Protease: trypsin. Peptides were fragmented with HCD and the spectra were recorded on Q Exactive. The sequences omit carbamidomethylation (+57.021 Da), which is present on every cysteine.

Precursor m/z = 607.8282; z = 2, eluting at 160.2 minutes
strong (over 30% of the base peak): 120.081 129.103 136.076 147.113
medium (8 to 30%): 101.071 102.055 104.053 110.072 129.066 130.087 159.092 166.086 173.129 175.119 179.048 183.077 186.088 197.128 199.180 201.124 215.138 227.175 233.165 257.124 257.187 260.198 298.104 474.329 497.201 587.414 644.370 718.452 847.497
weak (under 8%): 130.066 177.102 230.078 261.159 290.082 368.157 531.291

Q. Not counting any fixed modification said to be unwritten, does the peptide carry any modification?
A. Affirmative: cyclisation to pyroglutamate on the N-terminus.

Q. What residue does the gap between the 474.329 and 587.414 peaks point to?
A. A difference of 113.085 is observed; it matches leucine or isoleucine (L/I), residue mass 113.084.

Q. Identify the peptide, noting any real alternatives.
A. (pyro)-QAGQEMLTILK
Certainty: confident
Next best: nothing close

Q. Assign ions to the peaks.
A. 129.103 [y1-18]; 147.113 [y1]; 260.198 [y2]; 130.087 [y1-17]; 102.055 [Imm-E]; 257.124 [internal-AGQ]; 474.329 [y4]; 587.414 [y5]; 497.201 [b5]; 101.071 [Imm-Q]; 104.053 [Imm-M]; 847.497 [y7]; 718.452 [y6]; 183.077 [b2]; 368.157 [b4]

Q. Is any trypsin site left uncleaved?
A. The peptide contains none.